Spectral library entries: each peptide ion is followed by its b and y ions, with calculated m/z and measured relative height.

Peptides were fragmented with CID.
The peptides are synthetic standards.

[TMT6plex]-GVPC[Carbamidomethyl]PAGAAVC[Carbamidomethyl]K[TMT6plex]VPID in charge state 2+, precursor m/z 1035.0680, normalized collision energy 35
386.260 , 1200 [b2]
643.344 , 500 [b4]
713.900 , 200 [y12++]
800.508 , 500 [y5]
811.433 , 500 [b6]
813.947 , 4800 [b12++]
842.442 , 500 [y14++]
863.481 , 10000 [b13++]
868.455 , 200 [b7]
891.976 , 200 [y15++]
912.007 , 400 [b14++]
939.492 , 500 [b8]
960.539 , 700 [y6]
968.549 , 3101 [b15++]
1010.529 , 500 [b9]
1059.607 , 300 [y7]
1109.598 , 500 [b10]
1130.644 , 400 [y8]
1201.681 , 100 [y9]
1258.703 , 400 [y10]
1269.628 , 200 [b11]
1426.793 , 600 [y12]
1683.876 , 1400 [y14]
1725.954 , 200 [b13]

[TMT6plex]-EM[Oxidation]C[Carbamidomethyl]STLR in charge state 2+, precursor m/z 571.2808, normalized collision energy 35
175.119 , 7021 [y1]
238.645 , 238 [y4++]
288.203 , 2739 [y2]
318.660 , 238 [y5++]
359.213 , 8452 [b1]
389.251 , 1310 [y3]
392.178 , 119 [y6++]
476.283 , 2739 [y4]
506.248 , 2380 [b2]
636.313 , 2620 [y5]
666.279 , 3691 [b3]
753.311 , 2500 [b4]
783.349 , 5239 [y6]
854.359 , 7383 [b5]
967.443 , 10000 [b6]

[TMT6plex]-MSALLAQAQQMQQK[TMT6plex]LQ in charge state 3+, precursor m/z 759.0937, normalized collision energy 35
260.160 , 870 [y2]
617.418 , 2609 [y3]
630.850 , 870 [y8++]
632.364 , 1304 [b4]
730.398 , 870 [y10++]
745.448 , 3044 [b5]
816.485 , 1740 [b6]
873.536 , 1740 [y5]
944.544 , 1740 [b7]
1004.576 , 1304 [y6]
1008.560 , 10000 [b14++]
1015.581 , 1304 [b8]
1065.102 , 5218 [b15++]
1132.635 , 435 [y7]
1143.639 , 870 [b9]
1271.698 , 435 [b10]

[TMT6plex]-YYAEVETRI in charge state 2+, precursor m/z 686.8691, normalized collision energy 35
389.251 , 6201 [y3]
393.234 , 1500 [b1]
518.293 , 200 [y4]
556.297 , 1200 [b2]
617.362 , 2900 [y5]
621.322 , 3899 [b8++]
627.334 , 1200 [b3]
746.404 , 500 [y6]
756.377 , 5400 [b4]
817.441 , 1200 [y7]
855.445 , 2700 [b5]
980.505 , 2400 [y8]
984.488 , 10000 [b6]
1085.535 , 600 [b7]

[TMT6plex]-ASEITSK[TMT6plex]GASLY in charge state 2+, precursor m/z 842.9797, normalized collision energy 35
301.207 , 700 [b1]
388.239 , 700 [b2]
517.282 , 3301 [b3]
588.355 , 2800 [b7++]
616.866 , 2400 [b8++]
630.366 , 2000 [b4]
652.385 , 6299 [b9++]
695.901 , 10000 [b10++]
731.414 , 1200 [b5]
752.443 , 7900 [b11++]
818.446 , 900 [b6]
867.514 , 900 [y6]
954.546 , 1700 [y7]
1055.593 , 2800 [y8]
1168.677 , 2100 [y9]
1175.704 , 300 [b7]
1232.725 , 200 [b8]
1297.720 , 600 [y10]
1303.762 , 200 [b9]
1384.752 , 1801 [y11]

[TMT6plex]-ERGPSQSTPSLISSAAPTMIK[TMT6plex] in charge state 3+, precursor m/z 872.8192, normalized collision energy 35
359.213 , 200 [b1]
376.276 , 1400 [y1]
378.714 , 100 [b5++]
409.754 , 300 [y5++]
442.743 , 100 [b6++]
445.273 , 300 [y6++]
486.259 , 100 [b7++]
489.360 , 700 [y2]
515.314 , 300 [b2]
536.783 , 400 [b8++]
567.823 , 100 [y9++]
572.335 , 300 [b3]
585.309 , 300 [b9++]
620.400 , 800 [y3]
624.365 , 100 [y10++]
628.825 , 700 [b10++]
669.388 , 200 [b4]
680.907 , 100 [y11++]
685.367 , 2400 [b11++]
721.448 , 600 [y4]
741.909 , 3201 [b12++]
756.420 , 500 [b5]
772.950 , 400 [y13++]
785.425 , 2500 [b13++]
818.501 , 8301 [y5]
823.473 , 400 [y14++]
828.941 , 3601 [b14++]
864.460 , 500 [b15++]
884.479 , 200 [b6]
889.538 , 1700 [y6]
899.978 , 10000 [b16++]
931.019 , 200 [y16++]
948.505 , 300 [b17++]
960.575 , 800 [y7]
971.511 , 500 [b7]
974.535 , 100 [y17++]
999.029 , 900 [b18++]
1047.607 , 900 [y8]
1051.572 , 200 [y19++]
1064.549 , 700 [b19++]
1072.558 , 900 [b8]
1121.091 , 400 [b20++]
1129.622 , 300 [y20++]
1134.639 , 1400 [y9]
1169.611 , 100 [b9]
1247.723 , 300 [y10]
1256.643 , 200 [b10]
1369.727 , 500 [b11]
1482.811 , 200 [b12]
1569.843 , 200 [b13]
1727.913 , 100 [b15]

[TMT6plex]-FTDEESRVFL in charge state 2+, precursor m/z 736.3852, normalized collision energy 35
279.170 , 400 [y2]
377.239 , 1200 [b1]
378.239 , 100 [y3]
478.286 , 600 [b2]
534.340 , 800 [y4]
548.269 , 4399 [y9++]
593.313 , 10000 [b3]
597.304 , 1600 [b8++]
621.372 , 8398 [y5]
670.838 , 4500 [b9++]
722.356 , 2500 [b4]
750.414 , 1600 [y6]
851.398 , 7300 [b5]
879.457 , 8101 [y7]
938.430 , 500 [b6]
994.484 , 800 [y8]
1095.532 , 2000 [y9]

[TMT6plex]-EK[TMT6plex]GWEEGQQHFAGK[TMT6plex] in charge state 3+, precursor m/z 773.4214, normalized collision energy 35
359.213 , 984 [b1]
376.276 , 1639 [y1]
387.250 , 164 [b3++]
394.734 , 1968 [y5++]
433.297 , 4917 [y2]
458.764 , 492 [y6++]
480.289 , 328 [b4++]
504.334 , 9834 [y3]
522.793 , 164 [y7++]
544.811 , 1311 [b5++]
551.304 , 2788 [y8++]
609.332 , 2952 [b6++]
615.825 , 1639 [y9++]
637.843 , 984 [b7++]
651.403 , 10000 [y4]
680.346 , 492 [y10++]
701.872 , 4753 [b8++]
716.471 , 1476 [b2]
765.901 , 2952 [b9++]
788.462 , 4590 [y5]
801.897 , 328 [y12++]
834.431 , 6064 [b10++]
907.965 , 8525 [b11++]
916.520 , 656 [y6]
943.484 , 5083 [b12++]
959.571 , 492 [b4]
971.994 , 492 [b13++]
980.526 , 820 [y13++]
1044.579 , 656 [y7]
1088.614 , 1476 [b5]
1101.600 , 656 [y8]
1217.657 , 1968 [b6]
1230.643 , 492 [y9]
1274.678 , 656 [b7]
1402.737 , 984 [b8]
1530.795 , 984 [b9]

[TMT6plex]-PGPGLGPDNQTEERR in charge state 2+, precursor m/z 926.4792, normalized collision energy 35
331.220 , 1000 [y2]
384.244 , 1000 [b2]
460.263 , 1000 [y3]
538.319 , 1000 [b4]
651.403 , 3999 [b5]
708.424 , 3000 [b6]
734.861 , 2000 [y13++]
805.477 , 1000 [b7]
818.411 , 5000 [y6]
839.423 , 10000 [b14++]
920.504 , 6001 [b8]
932.454 , 3000 [y7]
1392.696 , 3000 [b12]
1521.738 , 5000 [b13]
1677.839 , 8999 [b14]

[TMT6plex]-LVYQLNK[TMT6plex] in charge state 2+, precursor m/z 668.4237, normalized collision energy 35
343.254 , 7100 [b1]
376.276 , 3601 [y1]
442.323 , 6201 [b2]
490.319 , 4600 [y2]
603.403 , 4500 [y3]
605.386 , 8799 [b3]
731.461 , 10000 [y4]
733.445 , 4199 [b4]
846.529 , 3000 [b5]
894.525 , 9302 [y5]
960.572 , 2700 [b6]
993.593 , 8301 [y6]

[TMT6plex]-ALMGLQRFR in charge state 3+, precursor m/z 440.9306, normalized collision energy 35
175.119 , 1899 [y1]
301.207 , 1600 [b1]
303.677 , 300 [y4++]
322.187 , 2200 [y2]
360.219 , 600 [y5++]
388.730 , 800 [y6++]
414.291 , 5298 [b2]
454.250 , 500 [y7++]
478.288 , 700 [y3]
500.302 , 6602 [b7++]
510.792 , 1200 [y8++]
545.332 , 2100 [b3]
573.836 , 3799 [b8++]
602.353 , 10000 [b4]
606.347 , 600 [y4]
715.437 , 1801 [b5]
776.453 , 200 [y6]
843.496 , 400 [b6]

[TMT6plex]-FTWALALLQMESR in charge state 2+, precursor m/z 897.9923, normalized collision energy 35
262.151 , 1250 [y2]
377.239 , 3572 [b1]
382.192 , 536 [y6++]
391.194 , 357 [y3]
438.734 , 357 [y7++]
478.286 , 3750 [b2]
522.234 , 1608 [y4]
530.795 , 893 [y9++]
650.293 , 3394 [y5]
659.353 , 536 [y11++]
664.366 , 4465 [b3]
709.877 , 357 [y12++]
735.403 , 9819 [b4]
763.377 , 10000 [y6]
848.487 , 9644 [b5]
876.461 , 7500 [y7]
919.524 , 7681 [b6]
947.498 , 9106 [y8]
1032.608 , 7856 [b7]
1060.582 , 10000 [y9]
1131.619 , 8394 [y10]
1145.692 , 5000 [b8]
1273.751 , 3394 [b9]
1317.698 , 7144 [y11]
1404.791 , 179 [b10]
1418.746 , 9819 [y12]
1533.834 , 5000 [b11]
1620.866 , 893 [b12]

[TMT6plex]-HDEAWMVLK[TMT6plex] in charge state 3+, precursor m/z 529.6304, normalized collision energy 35
294.718 , 300 [y3++]
360.238 , 600 [y4++]
376.276 , 4900 [y1]
434.711 , 2100 [b5++]
453.278 , 300 [y5++]
488.796 , 300 [y6++]
489.360 , 5698 [y2]
500.231 , 5498 [b6++]
549.766 , 10000 [b7++]
588.428 , 2200 [y3]
606.308 , 6099 [b8++]
682.336 , 400 [b4]
719.469 , 500 [y4]
868.415 , 700 [b5]
999.456 , 400 [b6]